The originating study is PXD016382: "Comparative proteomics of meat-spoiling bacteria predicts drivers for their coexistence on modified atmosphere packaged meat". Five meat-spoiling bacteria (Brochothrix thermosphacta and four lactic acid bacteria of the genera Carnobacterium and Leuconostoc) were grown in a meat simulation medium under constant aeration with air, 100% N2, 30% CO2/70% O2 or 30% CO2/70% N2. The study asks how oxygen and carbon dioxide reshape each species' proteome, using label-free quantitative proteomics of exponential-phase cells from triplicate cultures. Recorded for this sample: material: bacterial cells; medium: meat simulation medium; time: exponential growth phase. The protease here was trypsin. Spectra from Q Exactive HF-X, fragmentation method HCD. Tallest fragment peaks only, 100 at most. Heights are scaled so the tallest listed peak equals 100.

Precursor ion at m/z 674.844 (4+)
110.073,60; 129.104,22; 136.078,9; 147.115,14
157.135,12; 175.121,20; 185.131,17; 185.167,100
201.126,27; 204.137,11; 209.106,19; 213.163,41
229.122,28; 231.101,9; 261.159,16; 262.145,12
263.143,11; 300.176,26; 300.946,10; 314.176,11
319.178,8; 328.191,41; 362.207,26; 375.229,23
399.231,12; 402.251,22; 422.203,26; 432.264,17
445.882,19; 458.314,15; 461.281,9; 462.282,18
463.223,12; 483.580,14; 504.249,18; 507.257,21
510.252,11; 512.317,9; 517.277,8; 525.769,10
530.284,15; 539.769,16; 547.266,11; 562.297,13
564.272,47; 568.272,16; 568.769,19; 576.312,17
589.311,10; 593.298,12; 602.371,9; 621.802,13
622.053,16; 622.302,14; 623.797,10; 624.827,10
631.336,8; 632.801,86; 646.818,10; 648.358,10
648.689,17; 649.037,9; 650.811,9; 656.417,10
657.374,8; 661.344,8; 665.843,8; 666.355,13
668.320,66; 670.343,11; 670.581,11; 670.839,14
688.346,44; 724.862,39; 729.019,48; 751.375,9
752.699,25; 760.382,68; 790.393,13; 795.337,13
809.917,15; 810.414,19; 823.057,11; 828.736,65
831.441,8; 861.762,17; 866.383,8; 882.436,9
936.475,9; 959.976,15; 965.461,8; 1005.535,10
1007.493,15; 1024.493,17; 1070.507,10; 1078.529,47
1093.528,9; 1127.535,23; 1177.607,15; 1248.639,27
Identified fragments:
175.12	y1
402.25	y3
517.28	y4
688.35	y6
882.44	y8
1070.51	y10
1127.54	y11
564.27	y11^2
632.80	y12^2
422.20	y12^3
668.32	y13^2
445.88	y13^3
724.86	y14^2
483.58	y14^3
760.38	y15^2
507.26	y15^3
809.92	y16^2
959.98	y19^2
1024.49	y20^2
729.02	y21^3
752.70	y22^3
790.39	y23^3
828.74	y24^3
621.80	y24^4
861.76	y25^3
213.16	b2
328.19	b3
512.32	b5
1007.49	b9
504.25	b9^2
1078.53	b10
539.77	b10^2
1177.61	b11
1248.64	b12
624.83	b12^2
936.48	b19^2
670.34	b20^3
965.46	y9-H2O
623.80	y12-H2O^2
751.38	y15-H2O^2
185.17	a2
670.58	p-NH3^4
157.14	IA-CO internal
185.13	IA internal
201.13	DI-CO internal
209.11	AH internal
229.12	DI internal
399.23	VDIA internal
110.07	Imm-H
622.05	y24^4 M+1
622.30	y24^4 M+2
810.41	y16^2 M+1
Peptide matches:
1) LVDIAHENDAVAIAHGSTGHGNDQVR 99%
Calculated monoisotopic mass: 2695.3063 Da
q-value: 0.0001